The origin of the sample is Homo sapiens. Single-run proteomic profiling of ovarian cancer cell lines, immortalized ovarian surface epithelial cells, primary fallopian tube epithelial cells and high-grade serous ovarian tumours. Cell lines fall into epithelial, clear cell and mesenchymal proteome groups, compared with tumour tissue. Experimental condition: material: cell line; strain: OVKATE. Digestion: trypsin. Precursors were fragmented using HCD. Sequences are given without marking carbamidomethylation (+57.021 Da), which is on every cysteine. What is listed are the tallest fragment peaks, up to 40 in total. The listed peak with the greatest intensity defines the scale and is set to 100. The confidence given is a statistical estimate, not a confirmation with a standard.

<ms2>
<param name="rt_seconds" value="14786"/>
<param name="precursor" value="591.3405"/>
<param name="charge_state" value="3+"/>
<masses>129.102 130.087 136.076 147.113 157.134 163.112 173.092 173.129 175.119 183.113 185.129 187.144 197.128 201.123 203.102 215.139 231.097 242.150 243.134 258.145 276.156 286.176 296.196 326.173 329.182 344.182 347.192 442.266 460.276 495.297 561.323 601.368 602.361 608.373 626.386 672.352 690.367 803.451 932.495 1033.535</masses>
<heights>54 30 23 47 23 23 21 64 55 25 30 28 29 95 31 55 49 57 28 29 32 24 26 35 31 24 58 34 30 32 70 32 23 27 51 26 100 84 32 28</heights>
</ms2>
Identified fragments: y6 at 690.367, b2 at 201.123, y7 at 803.451, y5 at 561.323, a2 at 173.129, y3 at 347.192, internal-LQ at 242.150, internal-LT at 215.139, y1-H2O at 129.102, b6 at 626.386, internal-TE at 231.097, y1 at 147.113, internal-LTE-H2O at 326.173, b4 at 442.266, y8 at 932.495, y2 at 276.156, y3-H2O at 329.182, internal-TE-CO at 203.102, y1-NH3 at 130.087, y4 at 460.276, internal-LA at 185.129, y2-H2O at 258.145, internal-LT-H2O at 197.128, internal-EL at 243.134, internal-LT-CO at 187.144, y9 at 1033.535, b6-H2O at 608.373, y6-H2O at 672.352, b3-H2O at 296.196, b2-H2O at 183.113, internal-ALT at 286.176, internal-LTE at 344.182, internal-LA-CO at 157.134
Candidate sequences:
  LSLQLALTELETLAEK (99%)
Error: +1.0 ppm
Protein match: Rho guanine nucleotide exchange factor 10-like protein (ARHGEF10L, Q9HCE6)
Location: 484-499
Order not fixed by the main ion series: L1-S2, L3-Q4, L5-A6